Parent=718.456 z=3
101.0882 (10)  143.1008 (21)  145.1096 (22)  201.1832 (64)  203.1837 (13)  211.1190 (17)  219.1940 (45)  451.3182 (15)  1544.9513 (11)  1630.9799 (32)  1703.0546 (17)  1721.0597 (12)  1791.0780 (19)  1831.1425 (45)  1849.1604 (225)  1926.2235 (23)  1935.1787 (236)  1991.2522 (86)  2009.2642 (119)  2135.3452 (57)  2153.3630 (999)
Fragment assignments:
mz,ion
211.1190,b(2)-NH3
451.3182,y(1)
1703.0546,b(11)
1926.2235,y(10)
2153.3630,precursor
Leading candidate: ARPAK(itraq8)AAATQK(itraq8)K(itraq8) - tentative, 60%

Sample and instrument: Organism(s): Homo sapiens. The protein sample was treated with trypsin for digestion. Which instrument? Q Exactive. The peak lists were processed by MaxQuant, which moves fragments of known charge to their 1+ m/z.